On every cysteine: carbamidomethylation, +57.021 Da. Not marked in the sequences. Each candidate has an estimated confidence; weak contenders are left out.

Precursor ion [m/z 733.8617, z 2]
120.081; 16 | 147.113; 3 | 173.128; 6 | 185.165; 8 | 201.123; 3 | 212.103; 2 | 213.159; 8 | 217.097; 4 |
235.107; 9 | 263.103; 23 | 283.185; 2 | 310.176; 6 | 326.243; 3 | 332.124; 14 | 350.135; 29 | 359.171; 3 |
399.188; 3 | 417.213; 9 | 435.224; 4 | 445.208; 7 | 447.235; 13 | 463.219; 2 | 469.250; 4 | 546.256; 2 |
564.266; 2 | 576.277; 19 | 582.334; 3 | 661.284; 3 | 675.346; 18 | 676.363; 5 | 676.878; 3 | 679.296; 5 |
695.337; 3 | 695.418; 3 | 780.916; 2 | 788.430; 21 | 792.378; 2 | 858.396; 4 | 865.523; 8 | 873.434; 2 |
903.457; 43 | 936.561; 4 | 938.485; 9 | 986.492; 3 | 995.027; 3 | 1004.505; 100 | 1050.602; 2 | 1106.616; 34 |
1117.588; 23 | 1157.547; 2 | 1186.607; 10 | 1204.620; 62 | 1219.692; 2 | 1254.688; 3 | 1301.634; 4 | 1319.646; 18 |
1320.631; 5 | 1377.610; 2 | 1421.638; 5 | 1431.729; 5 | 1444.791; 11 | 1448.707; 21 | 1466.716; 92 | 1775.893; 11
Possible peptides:
1) FDSLTDLVEHYK [very strong, 99%]
Precursor mass error: -0.0 ppm
Cleavages seen: 11 of 11
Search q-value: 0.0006
From protein: Tyrosine-protein phosphatase non-receptor type 11 (PTPN11, Q06124)
Position in protein: 187-198
Organism: Homo sapiens
Neutral mass: 1465.709 Da
Fragment ions:
mz,ion
120.08,imm F
147.11,y1
173.13,internal-SL-CO
185.17,internal-LV-CO
201.12,internal-SL
213.16,internal-LV
235.11,a2
263.10,b2
310.18,y2
332.12,b3-H2O
350.14,b3
435.22,a4
445.21,b4-H2O
447.24,y3
463.22,b4
546.26,b5-H2O
564.27,b5
576.28,y4
661.28,b6-H2O
675.35,y5
679.30,b6
788.43,y6
792.38,b7
873.43,b8-H2O
903.46,y7
986.49,y8-H2O
1004.51,y8
1117.59,y9
1157.55,b10
1186.61,y10-H2O
1204.62,y10
1301.63,y11-H2O
1319.65,y11
1466.72,precursor

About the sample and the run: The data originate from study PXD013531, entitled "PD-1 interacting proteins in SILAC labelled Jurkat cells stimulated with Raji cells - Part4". The sample under study is from Homo sapiens. The study identifies proteins that interact with PD-1 in Jurkat T cells expressing Twin-Strep-tagged PD-1 after contact with SILAC heavy-labelled Raji B cells, expressing or lacking PD-L1, that present the superantigen SEE. Cells were analysed before stimulation and after 2 min of stimulation, in three independent replicates. Sample details: strain: Jurkat T cells with heavy-labelled Raji B cells; material: PD-1-OST affinity-purified complexes from cell lysate; extract: Strep-Tactin affinity purification. Protease for the digest: trypsin. Spectrometer: Orbitrap Fusion Lumos. These are deconvoluted peaks, so an ion of higher charge, the precursor included, can appear at its 1+ m/z.